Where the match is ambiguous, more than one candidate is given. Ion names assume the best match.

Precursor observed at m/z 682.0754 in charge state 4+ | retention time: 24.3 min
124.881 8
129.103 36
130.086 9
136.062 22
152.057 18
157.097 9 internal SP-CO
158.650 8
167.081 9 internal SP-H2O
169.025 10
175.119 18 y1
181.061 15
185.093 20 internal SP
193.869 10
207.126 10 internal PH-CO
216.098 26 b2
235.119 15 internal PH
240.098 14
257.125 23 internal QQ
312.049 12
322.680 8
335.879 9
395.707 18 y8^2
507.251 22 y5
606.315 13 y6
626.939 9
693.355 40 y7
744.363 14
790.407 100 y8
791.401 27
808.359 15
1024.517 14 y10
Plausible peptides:
1. SQQQQQHHQQQEVSPHPSVSSASR 90%
Chemical formula: C110H173N41O41 | Monoisotopic mass: 2724.2713 Da | Mass error: +0.5 ppm | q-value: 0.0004 | Neutral mass: 2724.272 Da

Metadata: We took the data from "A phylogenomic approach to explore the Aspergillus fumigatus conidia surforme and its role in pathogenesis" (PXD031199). The sample: material: conidial surface peptides (trypsin shaving); medium: potato dextrose agar. Protease for the digest: trypsin. Mass spectrometer used: Q Exactive HF.